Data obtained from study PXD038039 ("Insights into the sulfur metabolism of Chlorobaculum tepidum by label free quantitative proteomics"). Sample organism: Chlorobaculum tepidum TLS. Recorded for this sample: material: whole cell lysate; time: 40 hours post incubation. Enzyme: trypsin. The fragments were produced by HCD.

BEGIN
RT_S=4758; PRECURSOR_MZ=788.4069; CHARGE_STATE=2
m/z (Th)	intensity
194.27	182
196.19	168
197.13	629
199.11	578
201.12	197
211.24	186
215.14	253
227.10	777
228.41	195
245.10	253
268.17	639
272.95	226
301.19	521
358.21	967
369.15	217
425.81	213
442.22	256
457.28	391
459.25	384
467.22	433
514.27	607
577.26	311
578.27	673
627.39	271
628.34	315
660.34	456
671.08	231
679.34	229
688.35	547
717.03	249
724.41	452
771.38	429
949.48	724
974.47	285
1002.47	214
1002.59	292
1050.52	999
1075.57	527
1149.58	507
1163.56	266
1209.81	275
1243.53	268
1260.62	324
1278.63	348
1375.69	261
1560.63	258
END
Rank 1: SLPEVTGEEAYRPK (90%)
PTMs: none; Chemical formula: C69H110N18O24; Precursor error: +3.3 ppm; Intensity explained: 23%; Bond coverage: 5 of 13; Protein: Glycosyl transferase (CT1987, Q8KB11); Residues: 42-55; Taxon: Chlorobaculum tepidum; Neutral mass: 1574.799 Da; Order taken from the database: S1-L2, G7-K14
Annotated peaks:
mz,ion
201.12,b2
679.34,y12-H2O 2+
688.35,y12 2+
949.48,y8
1050.52,y9
1149.58,y10
1260.62,y11-H2O
1278.63,y11
1375.69,y12
Further peaks fit a co-eluting peptide: EKPM[Oxidation]YGEVVAVGPGK, charge 2, m/z 788.90; its peaks: y3 301.19, y4 358.21, y5 457.28, y7 627.39, y11 1075.57